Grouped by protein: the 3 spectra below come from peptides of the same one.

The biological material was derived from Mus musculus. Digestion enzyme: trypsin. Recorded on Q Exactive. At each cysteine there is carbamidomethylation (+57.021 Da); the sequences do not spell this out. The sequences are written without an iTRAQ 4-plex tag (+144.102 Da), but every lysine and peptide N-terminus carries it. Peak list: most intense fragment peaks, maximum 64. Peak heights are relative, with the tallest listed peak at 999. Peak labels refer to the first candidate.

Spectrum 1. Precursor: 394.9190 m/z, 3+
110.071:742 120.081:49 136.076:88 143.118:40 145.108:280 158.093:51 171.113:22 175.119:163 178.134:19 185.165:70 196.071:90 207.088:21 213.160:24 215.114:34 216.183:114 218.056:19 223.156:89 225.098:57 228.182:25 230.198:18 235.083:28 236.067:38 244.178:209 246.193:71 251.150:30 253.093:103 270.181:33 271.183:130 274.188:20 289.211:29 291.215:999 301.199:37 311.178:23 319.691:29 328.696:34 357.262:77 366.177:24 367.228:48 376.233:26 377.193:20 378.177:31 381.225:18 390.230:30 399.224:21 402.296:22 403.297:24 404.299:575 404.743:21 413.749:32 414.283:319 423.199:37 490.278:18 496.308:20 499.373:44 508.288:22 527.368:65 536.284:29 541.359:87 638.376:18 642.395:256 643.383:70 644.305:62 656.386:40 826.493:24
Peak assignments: 291.215 [y1], 404.299 [y2], 541.359 [y3], 271.183 [y3++], 656.386 [y4], 328.696 [y4++], 826.493 [y6], 413.749 [y6++], 244.178 [b1], 357.262 [b2], 414.283 [b3], 527.368 [b4], 642.395 [b5], 390.230 [b6++], 274.188 [y1-NH3], 638.376 [y4-H2O], 319.691 [y4-H2O++], 376.233 [y5-H2O++], 404.743 [y6-H2O++], 381.225 [b6-H2O++], 216.183 [a1], 499.373 [a4], 143.118 [int. IG-CO], 171.113 [int. IG], 223.156 [int. HI-CO], 225.098 [int. DH-CO], 251.150 [int. HI], 253.093 [int. DH], 366.177 [int. IDH], 399.224 [int. IGID], 423.199 [int. GIDH], 110.071 [imm(H)], 145.108 [tag ion]
Peptide call: VIGIDHIK (99%)

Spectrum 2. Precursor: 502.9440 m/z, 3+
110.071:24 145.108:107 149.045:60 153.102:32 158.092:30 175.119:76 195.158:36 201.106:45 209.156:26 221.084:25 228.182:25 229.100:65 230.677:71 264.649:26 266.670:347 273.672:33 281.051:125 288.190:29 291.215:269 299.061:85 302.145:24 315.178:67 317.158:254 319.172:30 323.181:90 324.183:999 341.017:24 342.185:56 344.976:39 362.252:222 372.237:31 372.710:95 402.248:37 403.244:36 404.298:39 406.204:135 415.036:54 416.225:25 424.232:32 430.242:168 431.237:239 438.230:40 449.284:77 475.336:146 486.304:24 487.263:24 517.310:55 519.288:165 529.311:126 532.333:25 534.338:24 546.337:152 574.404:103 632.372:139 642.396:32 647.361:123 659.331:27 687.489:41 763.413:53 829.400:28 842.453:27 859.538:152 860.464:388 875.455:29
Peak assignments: 175.119 [y1], 319.172 [y3], 406.204 [y4], 519.288 [y5], 632.372 [y6], 763.413 [y7], 860.464 [y8], 209.156 [b1++], 532.333 [b2], 266.670 [b2++], 647.361 [b3], 324.183 [b3++], 372.710 [b4++], 875.455 [b5], 438.230 [b5++], 158.092 [y1-NH3], 302.145 [y3-NH3], 842.453 [y8-H2O], 315.178 [b3-H2O++], 201.106 [int. PM-CO], 229.100 [int. PM], 342.185 [int. PML], 145.108 [tag ion]
Peptide call: KDDPMLLSSGR (99%)

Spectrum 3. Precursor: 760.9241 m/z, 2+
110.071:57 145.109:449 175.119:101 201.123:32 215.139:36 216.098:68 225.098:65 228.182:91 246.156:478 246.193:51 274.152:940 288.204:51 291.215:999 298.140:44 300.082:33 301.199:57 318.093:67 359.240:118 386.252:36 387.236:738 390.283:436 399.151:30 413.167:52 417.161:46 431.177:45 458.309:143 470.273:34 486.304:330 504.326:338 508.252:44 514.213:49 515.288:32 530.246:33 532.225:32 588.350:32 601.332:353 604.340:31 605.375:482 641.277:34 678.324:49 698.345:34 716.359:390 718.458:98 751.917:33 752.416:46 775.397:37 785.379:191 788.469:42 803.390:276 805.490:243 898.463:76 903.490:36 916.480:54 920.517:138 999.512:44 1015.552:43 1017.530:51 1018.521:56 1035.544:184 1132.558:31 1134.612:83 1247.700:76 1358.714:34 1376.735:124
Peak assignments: 291.215 [y1], 390.283 [y2], 504.326 [y3], 605.375 [y4], 718.458 [y5], 805.490 [y6], 920.517 [y7], 1035.544 [y8], 1134.612 [y9], 1247.700 [y10], 274.152 [b1], 387.236 [b2], 486.304 [b3], 601.332 [b4], 716.359 [b5], 803.390 [b6], 916.480 [b7], 1017.530 [b8], 588.350 [y4-NH3], 788.469 [y6-NH3], 903.490 [y7-NH3], 1018.521 [y8-NH3], 698.345 [b5-H2O], 785.379 [b6-H2O], 898.463 [b7-H2O], 999.512 [b8-H2O], 246.156 [a1], 359.240 [a2], 458.309 [a3], 775.397 [a6], 751.917 [precursor-H2O++], 752.416 [precursor-NH3++], 201.123 [int. SI], 215.139 [int. IT], 216.098 [int. TN], 300.082 [int. DDS-H2O], 318.093 [int. DDS], 417.161 [int. VDDS], 431.177 [int. DDSI], 145.109 [tag ion]
Peptide call: ELVDDSITNVK (99%)

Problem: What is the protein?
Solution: Protein-L-isoaspartate(D-aspartate) O-methyltransferase (Pcmt1, P23506).

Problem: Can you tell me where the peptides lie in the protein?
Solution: VIGIDHIK (106-113), ELVDDSITNVK (114-124), KDDPMLLSSGR (125-135).

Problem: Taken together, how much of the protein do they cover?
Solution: 30 of its 227 residues (13%).